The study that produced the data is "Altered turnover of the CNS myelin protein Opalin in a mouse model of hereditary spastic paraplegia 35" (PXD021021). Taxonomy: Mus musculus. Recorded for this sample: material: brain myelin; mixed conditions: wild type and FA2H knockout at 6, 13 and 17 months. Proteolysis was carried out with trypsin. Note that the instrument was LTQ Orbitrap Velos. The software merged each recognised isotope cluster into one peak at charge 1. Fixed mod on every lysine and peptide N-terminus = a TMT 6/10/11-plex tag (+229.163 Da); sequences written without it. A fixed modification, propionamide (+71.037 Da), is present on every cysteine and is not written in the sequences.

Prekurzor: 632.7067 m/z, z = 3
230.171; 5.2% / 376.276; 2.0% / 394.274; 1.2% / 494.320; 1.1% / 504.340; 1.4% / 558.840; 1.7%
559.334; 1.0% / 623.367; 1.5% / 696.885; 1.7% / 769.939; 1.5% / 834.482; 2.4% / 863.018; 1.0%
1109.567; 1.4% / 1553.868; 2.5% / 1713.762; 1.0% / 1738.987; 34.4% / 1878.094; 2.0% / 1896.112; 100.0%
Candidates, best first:
1. ISKAEEEFQK (90%)
Mods: only the fixed ones | Precursor mass error: +0.5 ppm | Share of listed intensity explained: 73% | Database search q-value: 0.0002 | Measured neutral mass: 1895.098 Da
Matched peaks: cleaved tag = 230.171, y1 = 376.276, b3++ = 394.274, b5++ = 494.320, y2 = 504.340, b6++ = 558.840, b7++ = 623.367, b8++ = 696.885, y7 = 1109.567, y9 = 1553.868, prec = 1896.112